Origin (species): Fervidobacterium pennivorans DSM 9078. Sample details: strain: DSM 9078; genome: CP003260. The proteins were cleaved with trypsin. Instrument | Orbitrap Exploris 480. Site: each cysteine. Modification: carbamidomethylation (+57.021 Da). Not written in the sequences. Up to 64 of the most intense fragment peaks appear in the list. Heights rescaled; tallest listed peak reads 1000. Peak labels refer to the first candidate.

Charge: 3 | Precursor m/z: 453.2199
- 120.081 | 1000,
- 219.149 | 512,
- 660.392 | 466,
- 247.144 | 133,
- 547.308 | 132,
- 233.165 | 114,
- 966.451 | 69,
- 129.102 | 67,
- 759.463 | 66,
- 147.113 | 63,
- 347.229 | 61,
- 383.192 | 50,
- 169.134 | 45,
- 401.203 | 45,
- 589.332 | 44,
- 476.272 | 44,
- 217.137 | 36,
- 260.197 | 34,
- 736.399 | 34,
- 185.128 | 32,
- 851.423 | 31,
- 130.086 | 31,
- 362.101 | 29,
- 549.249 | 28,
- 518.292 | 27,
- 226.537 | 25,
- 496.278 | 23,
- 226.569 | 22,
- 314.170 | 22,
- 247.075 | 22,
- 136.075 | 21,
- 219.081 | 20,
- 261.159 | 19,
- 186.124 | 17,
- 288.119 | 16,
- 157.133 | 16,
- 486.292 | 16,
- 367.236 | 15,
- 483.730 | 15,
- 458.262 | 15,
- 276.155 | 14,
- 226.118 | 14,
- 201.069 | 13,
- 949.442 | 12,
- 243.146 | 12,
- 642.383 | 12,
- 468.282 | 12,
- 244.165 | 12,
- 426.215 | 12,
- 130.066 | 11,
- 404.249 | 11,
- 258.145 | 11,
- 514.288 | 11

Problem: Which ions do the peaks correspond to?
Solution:
y1	147.113
y2	276.155
y3	404.249
y4	518.292
y5	589.332
y6	736.399
y7	851.423
y7^2+	426.215
y8	966.451
y8^2+	483.730
y9^2+	549.249
b2	261.159
y1-18	129.102
y1-17	130.086
y2-18	258.145
y2-17^2+	130.066
b2-18	243.146
a2	233.165
internal MD-28	219.081
internal MD	247.075
internal MDD	362.101
immonium F	120.081

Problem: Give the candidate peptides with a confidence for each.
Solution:
- FLMDDFANKEK [99%]
Looks chimeric with: FVLAESIK [z=2] - b2 247.144, y2 260.197, y3 347.229, y4 476.272, y5 547.308, y6 660.392, y7 759.463